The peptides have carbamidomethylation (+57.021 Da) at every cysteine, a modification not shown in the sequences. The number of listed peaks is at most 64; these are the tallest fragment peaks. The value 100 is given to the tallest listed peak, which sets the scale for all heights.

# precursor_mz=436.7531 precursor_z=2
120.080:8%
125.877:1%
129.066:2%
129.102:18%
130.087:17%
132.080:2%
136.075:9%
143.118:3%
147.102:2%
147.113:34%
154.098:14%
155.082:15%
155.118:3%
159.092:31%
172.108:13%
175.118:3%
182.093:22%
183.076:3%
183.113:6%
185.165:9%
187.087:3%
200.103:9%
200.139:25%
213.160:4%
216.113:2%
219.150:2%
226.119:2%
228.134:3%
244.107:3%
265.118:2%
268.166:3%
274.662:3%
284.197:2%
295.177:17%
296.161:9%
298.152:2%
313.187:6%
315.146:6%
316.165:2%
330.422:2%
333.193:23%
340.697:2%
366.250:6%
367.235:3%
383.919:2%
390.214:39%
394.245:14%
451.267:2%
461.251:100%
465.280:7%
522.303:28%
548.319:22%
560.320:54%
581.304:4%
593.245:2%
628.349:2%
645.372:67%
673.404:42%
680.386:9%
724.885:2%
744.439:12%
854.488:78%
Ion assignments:
129.066  AG internal
129.102  y1-H2O
130.087  y1-NH3
147.113  y1
159.092  immonium W
172.108  a2
182.093  b2-H2O
183.076  b2-NH3
185.165  LV-CO internal
200.103  b2
213.160  LV internal
216.113  GW-CO internal
228.134  VAG internal
244.107  GW internal
284.197  ALV internal
295.177  b3-H2O
296.161  b3-NH3
313.187  b3
315.146  AGW internal
316.165  y2-NH3
333.193  y2
390.214  y3
394.245  b4-H2O
461.251  y4
465.280  b5-H2O
522.303  b6-H2O
560.320  y5
673.404  y6
744.439  y7
Best candidate: QALVAGWK, firm
Modifications: none; Chemical formula: C41H65N11O10; Calculated monoisotopic mass: 871.4916 Da; Share of listed intensity explained: 63%; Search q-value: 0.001; Observed mass: 871.492 Da

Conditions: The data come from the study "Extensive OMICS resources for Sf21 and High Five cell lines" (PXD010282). The study's record names Spodoptera frugiperda and Trichoplusia ni. The sample: strain: High Five; material: cells; extract: tryptic peptides, high pH reversed-phase prefractionated; method: MaxQuant Andromeda peak list, HCD FTMS. The proteins were cleaved with trypsin. Fragment m/z values are singly charged equivalents where a charge could be assigned, and as recorded otherwise.